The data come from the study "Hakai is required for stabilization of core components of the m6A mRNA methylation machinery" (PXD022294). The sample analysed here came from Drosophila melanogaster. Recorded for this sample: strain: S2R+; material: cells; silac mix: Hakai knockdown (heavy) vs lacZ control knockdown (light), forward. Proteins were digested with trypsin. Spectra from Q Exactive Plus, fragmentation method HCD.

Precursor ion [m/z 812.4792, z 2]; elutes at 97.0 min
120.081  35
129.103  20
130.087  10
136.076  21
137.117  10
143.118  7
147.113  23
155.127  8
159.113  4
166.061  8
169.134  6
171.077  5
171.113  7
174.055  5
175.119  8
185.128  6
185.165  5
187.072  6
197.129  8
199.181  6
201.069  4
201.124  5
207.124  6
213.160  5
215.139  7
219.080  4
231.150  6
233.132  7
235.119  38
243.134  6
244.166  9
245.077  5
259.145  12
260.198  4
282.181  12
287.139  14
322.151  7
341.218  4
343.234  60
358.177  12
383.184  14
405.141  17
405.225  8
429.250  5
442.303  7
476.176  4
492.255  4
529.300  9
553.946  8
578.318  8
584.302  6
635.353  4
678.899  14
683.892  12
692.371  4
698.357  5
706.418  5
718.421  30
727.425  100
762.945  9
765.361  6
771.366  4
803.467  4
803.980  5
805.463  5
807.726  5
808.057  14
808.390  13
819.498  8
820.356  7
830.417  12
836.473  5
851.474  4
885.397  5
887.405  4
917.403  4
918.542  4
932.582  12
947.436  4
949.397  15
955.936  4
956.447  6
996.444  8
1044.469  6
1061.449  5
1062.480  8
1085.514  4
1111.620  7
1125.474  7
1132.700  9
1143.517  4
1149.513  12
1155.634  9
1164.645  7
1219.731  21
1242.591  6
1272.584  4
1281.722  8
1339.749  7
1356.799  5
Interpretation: VAPHSSIILTYVPVK, almost certain, 99%
Elemental formula: C77H126N18O20 | Matched intensity: 49% | Source protein: alpha-glucosidase (CD98hc, A0A0B4KGE4) | Organism: Drosophila melanogaster | Measured neutral mass: 1622.944 Da | Stretches of unproven order: S6-I7, T10-Y11, P13-V14
Peak assignments: 129.10 (y1-H2O), 130.09 (y1-NH3), 136.08 (Imm-Y), 143.12 (a2), 147.11 (y1), 169.13 (VP-CO internal), 171.11 (b2), 197.13 (VP internal), 201.12 (SI internal), 207.12 (PH-CO internal), 215.14 (LT internal), 235.12 (PH internal), 322.15 (PHS internal), 343.23 (y3), 405.23 (b4), 442.30 (y4), 492.26 (b5), 635.35 (PHSSII internal), 678.90 (y12 2+), 692.37 (b7), 706.42 (y6), 718.42 (y13-H2O 2+), 727.43 (y13 2+), 762.95 (y14 2+), 803.47 (precursor-H2O 2+), 805.46 (b8), 819.50 (y7), 918.54 (b9), 932.58 (y8), 1132.70 (y10), 1164.65 (b11-H2O), 1219.73 (y11), 1281.72 (b12), 1356.80 (y12)